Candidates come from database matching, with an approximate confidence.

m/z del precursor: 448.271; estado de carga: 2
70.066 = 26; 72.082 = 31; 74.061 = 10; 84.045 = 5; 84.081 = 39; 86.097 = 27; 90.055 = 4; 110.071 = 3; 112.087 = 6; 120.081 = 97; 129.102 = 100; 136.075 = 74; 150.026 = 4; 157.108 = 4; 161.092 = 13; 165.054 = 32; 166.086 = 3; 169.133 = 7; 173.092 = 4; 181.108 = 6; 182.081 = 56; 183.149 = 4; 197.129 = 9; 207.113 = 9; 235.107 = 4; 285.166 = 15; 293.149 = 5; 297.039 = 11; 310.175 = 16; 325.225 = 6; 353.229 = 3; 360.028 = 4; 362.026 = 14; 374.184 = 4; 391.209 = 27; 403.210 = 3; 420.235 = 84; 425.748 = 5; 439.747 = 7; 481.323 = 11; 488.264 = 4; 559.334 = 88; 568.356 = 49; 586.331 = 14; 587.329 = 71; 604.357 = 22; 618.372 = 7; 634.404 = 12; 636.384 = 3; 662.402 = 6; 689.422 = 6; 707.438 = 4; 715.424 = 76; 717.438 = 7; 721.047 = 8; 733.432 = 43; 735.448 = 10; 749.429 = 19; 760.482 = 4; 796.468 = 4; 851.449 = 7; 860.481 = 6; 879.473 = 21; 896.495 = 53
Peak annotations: [(72.082, "V immonium"), (86.097, "L/I immonium"), (70.066, "P immonium"), (161.092, "y2"), (634.404, "b6"), (74.061, "T immonium"), (735.448, "b7"), (197.129, "b2"), (717.438, "b7-H2O"), (169.133, "a2"), (112.087, "R-NH3 immonium"), (90.055, "y1"), (796.468, "y8"), (353.229, "b3")]
What it could be:
1. VPRLPATAA (90%)
Modified residues: none
Calculated mass: 894.5287 Da
Intensity explained: 13%
Protein match: Hydroxymethylglutaryl-CoA synthase, cytoplasmic (HMGCS1, Q01581)
Position in protein: 500-508
Protein's organism: Homo sapiens
Precursor neutral mass: 894.527 Da
Residues whose order the peaks leave open: L4-A6

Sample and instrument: Source species: Homo sapiens. The sample: extract: MHC class I immunoprecipitated peptides. The workflow contained no protease digestion step. The instrument was orbitrap.